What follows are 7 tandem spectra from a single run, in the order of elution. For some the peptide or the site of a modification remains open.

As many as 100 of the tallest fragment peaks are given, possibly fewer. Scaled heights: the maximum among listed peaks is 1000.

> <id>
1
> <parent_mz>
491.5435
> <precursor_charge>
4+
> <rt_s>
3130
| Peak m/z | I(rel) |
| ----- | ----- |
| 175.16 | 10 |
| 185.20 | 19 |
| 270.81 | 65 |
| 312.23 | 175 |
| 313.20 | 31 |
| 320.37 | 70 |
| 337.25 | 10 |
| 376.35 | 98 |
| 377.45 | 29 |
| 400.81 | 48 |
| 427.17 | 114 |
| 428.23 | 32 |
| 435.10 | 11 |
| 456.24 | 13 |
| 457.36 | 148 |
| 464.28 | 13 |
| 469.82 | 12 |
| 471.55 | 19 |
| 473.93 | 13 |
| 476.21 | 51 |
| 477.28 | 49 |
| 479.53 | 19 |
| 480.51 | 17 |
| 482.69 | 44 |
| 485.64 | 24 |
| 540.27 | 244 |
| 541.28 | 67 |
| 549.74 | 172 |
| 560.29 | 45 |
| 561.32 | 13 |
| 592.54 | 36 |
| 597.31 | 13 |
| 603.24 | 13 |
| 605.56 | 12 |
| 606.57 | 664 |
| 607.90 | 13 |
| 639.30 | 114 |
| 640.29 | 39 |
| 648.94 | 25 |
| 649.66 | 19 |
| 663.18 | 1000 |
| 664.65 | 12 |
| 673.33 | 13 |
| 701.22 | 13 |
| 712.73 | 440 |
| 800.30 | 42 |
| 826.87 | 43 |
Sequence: (+229.16)-IASMVRPGGLLVIDHR
Reliability: confident, 99%
Modifications: a TMT 6/10/11-plex tag on the N-terminus | Monoisotopic mass: 1962.1400 Da | Error: +2.5 ppm | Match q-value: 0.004 | Residues the ladder does not order: I1-G9, H15-R16
Assigned peaks:
b11++ 663.18
b10++ 606.57
b12++ 712.73
y4+ 540.27
y2+ 312.23
b9++ 549.74
y5+ 639.30
y3+ 427.17
y5++ 320.37
y4+ 13C 541.28
y4++ 270.81
y5+ 13C 640.29
y3+ 13C 428.23

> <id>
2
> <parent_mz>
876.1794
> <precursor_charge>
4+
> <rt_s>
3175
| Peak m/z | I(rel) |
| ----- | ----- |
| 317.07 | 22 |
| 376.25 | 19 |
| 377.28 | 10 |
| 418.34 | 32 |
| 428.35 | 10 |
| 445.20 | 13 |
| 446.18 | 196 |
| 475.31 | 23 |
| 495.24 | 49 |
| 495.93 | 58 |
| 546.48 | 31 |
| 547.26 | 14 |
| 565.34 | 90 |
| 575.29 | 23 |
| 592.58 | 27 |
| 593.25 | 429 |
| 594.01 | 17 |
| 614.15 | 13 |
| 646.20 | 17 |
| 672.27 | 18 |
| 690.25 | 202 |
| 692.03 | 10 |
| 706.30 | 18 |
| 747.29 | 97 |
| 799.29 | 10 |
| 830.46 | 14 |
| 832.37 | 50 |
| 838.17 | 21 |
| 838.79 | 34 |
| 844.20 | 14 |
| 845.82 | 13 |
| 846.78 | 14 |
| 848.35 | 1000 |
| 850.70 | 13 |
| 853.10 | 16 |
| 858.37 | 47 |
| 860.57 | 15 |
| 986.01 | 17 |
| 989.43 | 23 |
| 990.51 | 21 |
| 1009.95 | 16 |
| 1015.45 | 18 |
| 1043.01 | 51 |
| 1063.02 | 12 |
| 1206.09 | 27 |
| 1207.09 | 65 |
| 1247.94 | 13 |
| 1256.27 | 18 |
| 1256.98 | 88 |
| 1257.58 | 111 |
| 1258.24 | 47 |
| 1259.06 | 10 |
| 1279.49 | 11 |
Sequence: (+229.16)-EVGAPVAVTM(+15.99)C(+57.02)IGPEGDMHDVTPGEC(+57.02)AVK(+229.16) picked at isotope +1
Reliability: leaning, 75%
Next best: (+229.16)-EVGAPVAVTMC(+57.02)IGPEGDM(+15.99)HDVTPGEC(+57.02)AVK(+229.16) picked at isotope +1, doubtful, 10%
These differ only in where the modification sits.
Assigned peaks (first sequence):
b22++ 1256.98
y7++ 495.24
y5++ 418.34
y3+ 546.48
b21++ 1206.09
y2+ 475.31
y7+ 989.43

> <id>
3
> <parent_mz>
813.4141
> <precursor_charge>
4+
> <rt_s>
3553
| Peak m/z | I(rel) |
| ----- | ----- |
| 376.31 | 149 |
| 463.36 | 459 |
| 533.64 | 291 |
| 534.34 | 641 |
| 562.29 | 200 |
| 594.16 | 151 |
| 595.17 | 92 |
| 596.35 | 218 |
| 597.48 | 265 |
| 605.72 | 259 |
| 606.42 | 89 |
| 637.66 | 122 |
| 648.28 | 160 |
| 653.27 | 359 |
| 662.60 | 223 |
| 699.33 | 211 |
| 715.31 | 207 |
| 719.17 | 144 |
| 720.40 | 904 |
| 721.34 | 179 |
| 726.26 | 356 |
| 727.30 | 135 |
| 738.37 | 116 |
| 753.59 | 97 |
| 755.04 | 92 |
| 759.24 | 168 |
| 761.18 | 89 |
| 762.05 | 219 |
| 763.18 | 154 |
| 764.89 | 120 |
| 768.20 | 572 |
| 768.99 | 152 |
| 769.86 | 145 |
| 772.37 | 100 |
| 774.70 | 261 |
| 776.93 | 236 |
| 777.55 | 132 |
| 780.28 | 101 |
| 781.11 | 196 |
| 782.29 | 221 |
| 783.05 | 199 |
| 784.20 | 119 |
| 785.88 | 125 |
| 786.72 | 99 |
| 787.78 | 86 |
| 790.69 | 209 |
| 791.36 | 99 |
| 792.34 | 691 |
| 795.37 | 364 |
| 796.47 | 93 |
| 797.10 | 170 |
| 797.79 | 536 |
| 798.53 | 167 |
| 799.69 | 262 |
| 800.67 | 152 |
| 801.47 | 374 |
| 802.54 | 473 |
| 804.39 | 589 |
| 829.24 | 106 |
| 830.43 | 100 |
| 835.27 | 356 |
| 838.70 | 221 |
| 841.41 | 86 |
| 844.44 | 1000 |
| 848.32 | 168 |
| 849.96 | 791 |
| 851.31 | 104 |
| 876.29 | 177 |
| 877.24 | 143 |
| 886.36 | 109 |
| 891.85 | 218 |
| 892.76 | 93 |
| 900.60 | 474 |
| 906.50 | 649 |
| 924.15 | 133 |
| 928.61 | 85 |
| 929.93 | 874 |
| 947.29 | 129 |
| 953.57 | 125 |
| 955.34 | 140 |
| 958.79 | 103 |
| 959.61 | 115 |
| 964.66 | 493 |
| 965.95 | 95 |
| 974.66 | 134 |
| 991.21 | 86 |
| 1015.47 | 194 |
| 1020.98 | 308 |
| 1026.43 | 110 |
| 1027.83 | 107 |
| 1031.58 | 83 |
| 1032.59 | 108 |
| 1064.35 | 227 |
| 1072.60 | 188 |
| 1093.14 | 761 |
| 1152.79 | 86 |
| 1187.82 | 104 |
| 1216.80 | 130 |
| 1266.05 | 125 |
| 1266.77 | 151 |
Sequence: unknown

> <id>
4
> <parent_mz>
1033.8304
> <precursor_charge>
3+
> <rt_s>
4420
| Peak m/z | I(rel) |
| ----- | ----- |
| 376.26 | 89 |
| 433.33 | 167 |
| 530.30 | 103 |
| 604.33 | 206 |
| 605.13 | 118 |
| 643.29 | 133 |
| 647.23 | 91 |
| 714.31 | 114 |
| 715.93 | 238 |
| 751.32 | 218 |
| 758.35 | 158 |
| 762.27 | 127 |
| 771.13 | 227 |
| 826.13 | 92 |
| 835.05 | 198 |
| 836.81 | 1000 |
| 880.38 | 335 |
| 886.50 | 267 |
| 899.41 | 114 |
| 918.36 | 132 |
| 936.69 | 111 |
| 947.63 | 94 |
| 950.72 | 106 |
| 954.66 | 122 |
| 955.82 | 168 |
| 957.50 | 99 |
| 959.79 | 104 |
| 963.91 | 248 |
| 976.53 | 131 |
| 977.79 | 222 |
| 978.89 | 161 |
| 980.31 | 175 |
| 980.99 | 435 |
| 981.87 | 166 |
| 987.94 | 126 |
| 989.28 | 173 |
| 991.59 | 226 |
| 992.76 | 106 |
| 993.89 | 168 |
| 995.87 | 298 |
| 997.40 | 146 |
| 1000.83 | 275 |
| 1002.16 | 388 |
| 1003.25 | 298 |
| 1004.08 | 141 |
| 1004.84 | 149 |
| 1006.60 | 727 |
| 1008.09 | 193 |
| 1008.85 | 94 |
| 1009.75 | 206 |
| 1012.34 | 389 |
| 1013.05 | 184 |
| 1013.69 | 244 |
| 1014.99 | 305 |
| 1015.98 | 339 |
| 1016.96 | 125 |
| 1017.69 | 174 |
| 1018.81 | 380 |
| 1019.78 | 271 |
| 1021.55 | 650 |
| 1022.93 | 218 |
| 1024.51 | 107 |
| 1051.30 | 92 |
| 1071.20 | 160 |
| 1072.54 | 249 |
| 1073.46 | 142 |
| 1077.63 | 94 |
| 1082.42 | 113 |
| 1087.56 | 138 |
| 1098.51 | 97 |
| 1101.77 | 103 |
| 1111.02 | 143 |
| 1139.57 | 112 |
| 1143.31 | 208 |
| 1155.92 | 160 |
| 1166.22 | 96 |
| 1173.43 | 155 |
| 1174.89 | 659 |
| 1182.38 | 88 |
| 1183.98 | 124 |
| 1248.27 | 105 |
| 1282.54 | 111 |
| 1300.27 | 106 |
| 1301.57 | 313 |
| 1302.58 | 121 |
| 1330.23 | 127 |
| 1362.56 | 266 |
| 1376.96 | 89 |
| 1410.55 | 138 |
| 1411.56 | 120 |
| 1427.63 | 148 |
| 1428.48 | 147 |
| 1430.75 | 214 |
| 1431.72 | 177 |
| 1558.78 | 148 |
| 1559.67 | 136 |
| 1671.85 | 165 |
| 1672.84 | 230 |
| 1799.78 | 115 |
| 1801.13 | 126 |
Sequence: (+229.16)-SVNLDQWTQEQIQC(+57.02)MQEM(+15.99)GNGK(+229.16) picked at isotope +1
Reliability: fairly confident, 95%
Modifications: a TMT 6/10/11-plex tag on the N-terminus, carbamidomethylation on C14, oxidation on M18 and a TMT 6/10/11-plex tag on K22 | Monoisotopic mass: 3097.4673 Da | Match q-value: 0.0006 | Residues the ladder does not order: S1-N3, M15-Q16, G19-N20
Assigned peaks:
b12++ 836.81
b17++ 1174.89
y6+ 880.38
b9+ 1301.57
b6+ 886.50
b7+ 1072.54
y14++ 963.91
y11++ or b11-H2O++ 771.13
y5+ 751.32
b10+ 1430.75
y4+ 604.33
y12++ 835.05
b10+ 13C 1431.72
y2+ 433.33
b12+ 1671.85
b5+ 758.35
b8+ 1173.43
y10+ 1427.63
b11+ 1558.78
y10+ 13C 1428.48
b7+ 13C 1073.46
y10-NH3+ 1410.55
b11+ 13C 1559.67
b4+ 643.29
b9+ 13C 1302.58
y10-NH3+ 13C 1411.56
b13+ 1799.78
y13++ 899.41
y8+ 1139.57
y9-NH3+ 1282.54
b18++ 1248.27
b3+ 530.30
y1+ 376.26

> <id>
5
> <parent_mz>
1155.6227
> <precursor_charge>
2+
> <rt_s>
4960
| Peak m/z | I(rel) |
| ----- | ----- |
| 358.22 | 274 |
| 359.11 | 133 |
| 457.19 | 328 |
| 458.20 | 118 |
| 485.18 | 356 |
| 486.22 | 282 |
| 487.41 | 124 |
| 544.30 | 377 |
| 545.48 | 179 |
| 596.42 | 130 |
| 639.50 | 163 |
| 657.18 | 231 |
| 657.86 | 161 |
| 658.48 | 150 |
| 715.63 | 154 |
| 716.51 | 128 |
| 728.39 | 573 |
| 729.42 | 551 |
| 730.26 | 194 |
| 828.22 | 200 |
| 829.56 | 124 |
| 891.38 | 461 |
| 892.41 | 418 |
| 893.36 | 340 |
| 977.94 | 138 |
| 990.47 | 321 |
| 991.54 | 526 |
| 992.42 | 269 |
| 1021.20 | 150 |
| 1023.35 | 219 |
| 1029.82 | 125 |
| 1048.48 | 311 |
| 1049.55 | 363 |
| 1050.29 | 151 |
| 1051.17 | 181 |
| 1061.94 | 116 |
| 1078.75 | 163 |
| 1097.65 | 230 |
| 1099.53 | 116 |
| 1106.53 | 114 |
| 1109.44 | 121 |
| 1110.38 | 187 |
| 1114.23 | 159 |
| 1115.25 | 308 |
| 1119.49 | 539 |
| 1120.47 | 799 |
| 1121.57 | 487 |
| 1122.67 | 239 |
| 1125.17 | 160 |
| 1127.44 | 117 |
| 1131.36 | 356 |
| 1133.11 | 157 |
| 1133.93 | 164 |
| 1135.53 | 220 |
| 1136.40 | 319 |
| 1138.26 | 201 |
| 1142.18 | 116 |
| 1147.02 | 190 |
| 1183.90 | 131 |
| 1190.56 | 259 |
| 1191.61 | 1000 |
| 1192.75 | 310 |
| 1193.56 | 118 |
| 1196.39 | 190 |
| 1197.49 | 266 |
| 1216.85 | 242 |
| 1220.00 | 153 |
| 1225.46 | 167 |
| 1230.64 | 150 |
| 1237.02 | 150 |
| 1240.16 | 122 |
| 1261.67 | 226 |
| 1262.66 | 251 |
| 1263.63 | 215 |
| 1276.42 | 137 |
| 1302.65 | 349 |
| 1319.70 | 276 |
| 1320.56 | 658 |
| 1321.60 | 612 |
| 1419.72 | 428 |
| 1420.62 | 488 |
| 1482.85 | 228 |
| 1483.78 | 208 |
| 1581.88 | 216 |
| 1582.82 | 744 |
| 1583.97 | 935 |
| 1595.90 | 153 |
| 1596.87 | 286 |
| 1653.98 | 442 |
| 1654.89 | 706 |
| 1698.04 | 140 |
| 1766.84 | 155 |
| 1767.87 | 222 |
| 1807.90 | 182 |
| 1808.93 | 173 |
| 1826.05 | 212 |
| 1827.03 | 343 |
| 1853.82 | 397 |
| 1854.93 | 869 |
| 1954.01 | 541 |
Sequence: (+229.16)-QVSLAYVEAAGYLTEPVN(+0.98)R
Reliability: fairly confident, 90%
Modifications: a TMT 6/10/11-plex tag on the N-terminus and deamidation on N18 | Monoisotopic mass: 2309.2106 Da | Error: +8.8 ppm | Residues the ladder does not order: G11-Y12, L13-R19
Assigned peaks:
y11+ 1191.61
y10+ 1120.47
y14+ 1582.82
y12+ 1320.56
y12+ 13C 1321.60
b5+ 728.39
b8+ 1119.49
y10+ 13C 1121.57
b6+ 891.38
y15+ 1653.98
y13+ 1419.72
y17+ 1853.82
b3+ 544.30
y9+ 1049.55
b2+ 457.19
b7+ 990.47
y11+ 13C 1192.75
b1+ 358.22
b9+ 1190.56
b4+ 657.18
b10+ 1261.67
b15-NH3+ 1807.90
b3+ 13C 545.48
b15-NH3+ 13C 1808.93
b4-H2O+ 639.50
y16+ 1766.84
y11++ 596.42
y7+ 829.56
b2+ 13C 458.20

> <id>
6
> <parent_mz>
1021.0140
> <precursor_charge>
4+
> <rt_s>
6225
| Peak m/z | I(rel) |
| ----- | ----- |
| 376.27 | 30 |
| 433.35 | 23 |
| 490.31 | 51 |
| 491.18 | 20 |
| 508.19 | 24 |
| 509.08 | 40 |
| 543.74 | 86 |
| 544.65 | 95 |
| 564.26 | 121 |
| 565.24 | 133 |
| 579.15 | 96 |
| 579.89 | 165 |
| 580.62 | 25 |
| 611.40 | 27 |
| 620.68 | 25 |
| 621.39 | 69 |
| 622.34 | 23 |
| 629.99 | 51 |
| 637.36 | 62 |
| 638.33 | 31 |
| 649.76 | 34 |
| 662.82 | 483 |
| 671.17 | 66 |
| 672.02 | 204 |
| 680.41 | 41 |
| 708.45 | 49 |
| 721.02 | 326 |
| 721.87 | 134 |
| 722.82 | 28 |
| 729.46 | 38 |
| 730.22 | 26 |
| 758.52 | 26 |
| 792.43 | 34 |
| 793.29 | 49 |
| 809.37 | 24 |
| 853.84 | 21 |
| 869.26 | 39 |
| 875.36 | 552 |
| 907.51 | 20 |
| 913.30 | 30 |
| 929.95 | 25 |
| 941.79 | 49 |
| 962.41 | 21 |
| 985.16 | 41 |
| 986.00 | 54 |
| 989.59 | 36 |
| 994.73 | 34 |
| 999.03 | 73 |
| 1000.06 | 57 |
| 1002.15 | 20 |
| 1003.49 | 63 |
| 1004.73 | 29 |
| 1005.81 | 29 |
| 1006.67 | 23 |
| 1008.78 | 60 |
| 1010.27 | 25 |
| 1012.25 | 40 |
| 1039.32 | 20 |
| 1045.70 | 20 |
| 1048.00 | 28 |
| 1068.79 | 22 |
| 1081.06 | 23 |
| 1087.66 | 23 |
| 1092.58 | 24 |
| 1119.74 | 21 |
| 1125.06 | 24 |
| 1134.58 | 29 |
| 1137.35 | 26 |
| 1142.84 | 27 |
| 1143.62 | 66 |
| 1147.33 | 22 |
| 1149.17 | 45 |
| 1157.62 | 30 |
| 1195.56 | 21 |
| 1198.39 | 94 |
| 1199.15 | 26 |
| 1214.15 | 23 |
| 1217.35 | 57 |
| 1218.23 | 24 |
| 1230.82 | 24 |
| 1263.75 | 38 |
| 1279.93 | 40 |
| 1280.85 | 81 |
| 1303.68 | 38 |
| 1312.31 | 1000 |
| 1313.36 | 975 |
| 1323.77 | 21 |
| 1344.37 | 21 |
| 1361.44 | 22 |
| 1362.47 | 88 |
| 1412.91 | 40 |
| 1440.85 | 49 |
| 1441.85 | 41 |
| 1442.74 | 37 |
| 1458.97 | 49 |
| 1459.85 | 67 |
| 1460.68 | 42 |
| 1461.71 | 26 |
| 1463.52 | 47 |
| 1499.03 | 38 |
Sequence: (+229.16)-MLHFQEAATTVPPM(+15.99)C(+57.02)LLPNSHYEQVMTAFGGK(+229.16) picked at isotope +1
Reliability: leaning, 65%
Next best: (+229.16)-MLHFQEAATTVPPMC(+57.02)LLPNSHYEQVM(+15.99)TAFGGK(+229.16) picked at isotope +1, doubtful, 25%
These differ only in where the modification sits.
Assigned peaks (first sequence):
b11-H2O++ 721.02
b8++ 579.15
b7++ 543.74
y11+ 1459.85
y4+ 637.36
y3+ 490.31
y5+ 708.45
y11+ 13C 1460.68
y4+ 13C 638.33
y1+ 376.27
b8+ 1157.62
b3+ 611.40
b4+ 758.52
y6+ 809.37
y2+ 433.35
y3+ 13C 491.18

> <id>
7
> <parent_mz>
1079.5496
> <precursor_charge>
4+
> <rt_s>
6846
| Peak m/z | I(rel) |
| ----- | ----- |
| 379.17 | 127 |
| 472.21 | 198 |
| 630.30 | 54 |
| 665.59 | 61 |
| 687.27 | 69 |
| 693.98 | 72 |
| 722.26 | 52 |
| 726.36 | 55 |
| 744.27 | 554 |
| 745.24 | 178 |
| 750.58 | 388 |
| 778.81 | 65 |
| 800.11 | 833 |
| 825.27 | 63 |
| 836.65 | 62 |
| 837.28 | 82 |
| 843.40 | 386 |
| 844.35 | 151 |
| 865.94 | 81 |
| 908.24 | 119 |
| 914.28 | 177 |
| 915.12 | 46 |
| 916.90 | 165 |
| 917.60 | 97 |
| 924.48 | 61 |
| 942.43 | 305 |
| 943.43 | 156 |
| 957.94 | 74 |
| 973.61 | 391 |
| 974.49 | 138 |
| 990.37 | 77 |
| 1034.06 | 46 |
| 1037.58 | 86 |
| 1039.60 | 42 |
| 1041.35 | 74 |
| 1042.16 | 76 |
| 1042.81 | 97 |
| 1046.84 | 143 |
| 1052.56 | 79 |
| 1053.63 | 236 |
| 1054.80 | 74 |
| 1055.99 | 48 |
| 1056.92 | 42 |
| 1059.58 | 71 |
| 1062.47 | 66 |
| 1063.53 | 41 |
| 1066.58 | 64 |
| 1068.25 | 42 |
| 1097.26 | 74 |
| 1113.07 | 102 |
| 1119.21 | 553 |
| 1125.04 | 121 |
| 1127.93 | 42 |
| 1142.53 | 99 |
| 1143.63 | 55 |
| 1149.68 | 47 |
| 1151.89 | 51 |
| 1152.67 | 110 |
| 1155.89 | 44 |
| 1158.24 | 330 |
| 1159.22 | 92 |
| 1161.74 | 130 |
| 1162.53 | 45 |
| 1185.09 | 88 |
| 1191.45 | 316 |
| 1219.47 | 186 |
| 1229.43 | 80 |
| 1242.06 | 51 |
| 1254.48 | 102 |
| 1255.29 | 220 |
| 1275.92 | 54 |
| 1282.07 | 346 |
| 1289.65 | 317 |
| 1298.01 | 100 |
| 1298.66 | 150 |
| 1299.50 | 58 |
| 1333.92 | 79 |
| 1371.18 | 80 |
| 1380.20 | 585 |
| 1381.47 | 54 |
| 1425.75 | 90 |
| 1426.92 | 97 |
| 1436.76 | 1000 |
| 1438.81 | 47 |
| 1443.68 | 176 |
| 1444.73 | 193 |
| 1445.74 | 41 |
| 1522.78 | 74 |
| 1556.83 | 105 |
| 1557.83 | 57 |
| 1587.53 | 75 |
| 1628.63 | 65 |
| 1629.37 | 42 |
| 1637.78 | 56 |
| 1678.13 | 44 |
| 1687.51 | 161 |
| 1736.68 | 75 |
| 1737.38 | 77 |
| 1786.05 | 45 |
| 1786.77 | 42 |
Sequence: (+229.16)-LGK(+229.16)PEDC(+57.02)AGIVSFLC(+57.02)SEDASYIN(+0.98)GETVVVGGGTPSRL picked at isotope +1
Reliability: fairly confident, 90%
Modifications: a TMT 6/10/11-plex tag on the N-terminus, a TMT 6/10/11-plex tag on K3, carbamidomethylation on C7, carbamidomethylation on C15 and deamidation on N23 | Monoisotopic mass: 4313.1601 Da | Residues the ladder does not order: L1-K3, P4-G9, S12-F13, S16-E17, N23-E25, T26-V27, G32-T33, P34-L37
Assigned peaks:
b11++ 800.11
y8+ 744.27
b14++ 973.61
b10++ 750.58
y9+ 843.40
y10+ 942.43
b15++ 1053.63
y4+ 472.21
y15+ 13C 1444.73
b18++ 1219.47
y8+ 13C 745.24
y15+ 1443.68
b13++ 916.90
y10+ 13C 943.43
y9+ 13C 844.35
b17++ 1161.74
b3++ 379.17
y16+ 1556.83
b19++ 1254.48
b20++ 1298.01
y12+ 1142.53
y15-H2O+ 1425.75
y23++ 1185.09
b9++ 693.98
y7+ 687.27
y16++ 778.81
y10-H2O+ 924.48
y16+ 13C 1557.83
y12+ 13C 1143.63
y8-H2O+ 726.36
y6+ 630.30
b29++ 1786.05

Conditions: The sample material stems from Mus musculus. Protease for the digest: trypsin. Acquisition: CID on Orbitrap Fusion Lumos. The fragment scans are low resolution (about ±0.5 m/z).